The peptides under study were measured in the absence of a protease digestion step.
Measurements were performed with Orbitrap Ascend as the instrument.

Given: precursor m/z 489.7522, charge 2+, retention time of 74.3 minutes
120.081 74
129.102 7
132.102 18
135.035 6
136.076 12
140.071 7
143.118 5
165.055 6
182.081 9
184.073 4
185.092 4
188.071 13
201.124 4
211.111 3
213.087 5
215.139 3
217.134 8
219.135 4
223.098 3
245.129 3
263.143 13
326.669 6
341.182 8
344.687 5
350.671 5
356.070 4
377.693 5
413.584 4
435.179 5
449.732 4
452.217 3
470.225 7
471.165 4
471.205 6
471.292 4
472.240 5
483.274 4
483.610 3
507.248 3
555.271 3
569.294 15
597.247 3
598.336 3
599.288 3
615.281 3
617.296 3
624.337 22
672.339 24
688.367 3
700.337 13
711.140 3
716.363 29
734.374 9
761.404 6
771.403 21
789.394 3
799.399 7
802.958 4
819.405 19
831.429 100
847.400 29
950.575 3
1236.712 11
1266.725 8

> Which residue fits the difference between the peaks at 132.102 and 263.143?
Delta = 131.041; match: methionine (M) (residue mass 131.040).

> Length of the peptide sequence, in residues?
Peptide length = 8 residues.

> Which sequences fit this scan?
1. FPDKEVML, high, 99%

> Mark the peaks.
831.429 → y7
120.081 → immonium F
847.400 → b7
716.363 → b6
819.405 → a7
132.102 → y1
569.294 → int PDKEV
700.337 → int PDKEVM
263.143 → y2
734.374 → y6
217.134 → a2
341.182 → int PDK
470.225 → int PDKE
472.240 → int DKEV
213.087 → int PD
185.092 → int PD-28
617.296 → b5
599.288 → b5-18
245.129 → b2
688.367 → a6